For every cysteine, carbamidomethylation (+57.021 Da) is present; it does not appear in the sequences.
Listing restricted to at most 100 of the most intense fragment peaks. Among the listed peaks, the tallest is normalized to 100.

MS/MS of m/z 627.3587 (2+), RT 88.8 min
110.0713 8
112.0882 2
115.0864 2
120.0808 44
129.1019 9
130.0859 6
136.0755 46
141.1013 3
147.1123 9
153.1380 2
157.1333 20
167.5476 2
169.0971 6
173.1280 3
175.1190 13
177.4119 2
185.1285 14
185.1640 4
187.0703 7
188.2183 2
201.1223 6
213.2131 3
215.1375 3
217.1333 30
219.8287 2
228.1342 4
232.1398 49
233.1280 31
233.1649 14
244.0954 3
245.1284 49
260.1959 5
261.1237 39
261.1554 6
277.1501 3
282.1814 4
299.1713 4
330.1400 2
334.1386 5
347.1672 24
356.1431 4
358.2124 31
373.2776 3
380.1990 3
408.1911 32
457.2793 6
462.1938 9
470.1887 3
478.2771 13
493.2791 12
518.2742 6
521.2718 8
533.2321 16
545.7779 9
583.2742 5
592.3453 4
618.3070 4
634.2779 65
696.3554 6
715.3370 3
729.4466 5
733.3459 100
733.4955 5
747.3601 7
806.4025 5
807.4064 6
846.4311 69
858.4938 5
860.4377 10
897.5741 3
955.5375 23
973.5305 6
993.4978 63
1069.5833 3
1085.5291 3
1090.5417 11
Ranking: {"ALNPEENLIIK": "90%"}
Chemical formula: C56H96N14O18 | Error: +0.1 ppm | Cleavages seen: 7 of 10 | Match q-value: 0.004 | Source protein: DNA damage-regulated autophagy modulator protein 2 (Dram2, Q9CR48) | Location: 80-90 | Taxon: Mus musculus | Precursor neutral mass: 1252.703 Da
Assigned peaks:
y1-H2O	129.10
y1-NH3	130.09
y1	147.11
a2	157.13
b2	185.13
y2	260.20
b3	299.17
y3	373.28
y8^2	478.28
y6	729.45
y7	858.49
y8	955.54
y9	1069.58

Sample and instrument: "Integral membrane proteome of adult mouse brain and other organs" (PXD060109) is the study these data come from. The biological material was derived from Mus musculus. Sample details: genotype: wild type; material: spleen; extract: integral membrane fraction (carbonate-extracted); time: adult. Cleaved with trypsin.